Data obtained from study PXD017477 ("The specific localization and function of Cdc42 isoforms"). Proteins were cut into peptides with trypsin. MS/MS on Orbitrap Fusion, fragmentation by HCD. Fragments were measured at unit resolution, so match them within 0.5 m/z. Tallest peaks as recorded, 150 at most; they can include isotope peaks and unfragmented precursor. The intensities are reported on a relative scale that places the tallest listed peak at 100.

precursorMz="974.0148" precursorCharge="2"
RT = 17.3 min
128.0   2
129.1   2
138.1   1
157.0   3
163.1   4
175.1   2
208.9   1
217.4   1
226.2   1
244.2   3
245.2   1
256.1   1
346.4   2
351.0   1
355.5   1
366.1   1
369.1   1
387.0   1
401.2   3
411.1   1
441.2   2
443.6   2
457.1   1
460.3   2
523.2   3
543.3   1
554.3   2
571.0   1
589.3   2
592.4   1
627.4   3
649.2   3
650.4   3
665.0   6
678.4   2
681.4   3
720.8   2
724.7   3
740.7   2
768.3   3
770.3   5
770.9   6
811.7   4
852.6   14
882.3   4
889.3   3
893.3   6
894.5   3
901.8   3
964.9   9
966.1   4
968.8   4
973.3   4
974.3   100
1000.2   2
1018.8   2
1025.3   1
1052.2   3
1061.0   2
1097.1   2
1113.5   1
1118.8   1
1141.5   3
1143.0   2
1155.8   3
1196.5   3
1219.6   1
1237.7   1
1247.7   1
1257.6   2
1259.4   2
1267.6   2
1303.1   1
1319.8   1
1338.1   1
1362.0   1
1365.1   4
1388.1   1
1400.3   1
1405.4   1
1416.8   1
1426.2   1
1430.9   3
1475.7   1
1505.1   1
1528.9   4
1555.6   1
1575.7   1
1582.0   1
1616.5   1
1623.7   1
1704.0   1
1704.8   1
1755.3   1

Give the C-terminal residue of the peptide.
K, that is, lysine.

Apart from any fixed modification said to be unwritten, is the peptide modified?
No modifications to list.

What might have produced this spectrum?
1. REDYESLPKEVASAKPK (prob. 0.95)

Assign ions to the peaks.
mz,ion
226.2,y2-H2O
244.2,y2
401.2,b3
852.6,b15 2+
893.3,b7
964.9,p-H2O 2+
1219.6,a10
1237.7,y12-NH3
1247.7,b10
1528.9,y14-H2O
1575.7,b14
1704.0,b15
1704.8,b15 iso1

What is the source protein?
Deoxynucleoside triphosphate triphosphohydrolase SAMHD1 (SAMHD1, Q9Y3Z3), residues 470 to 486.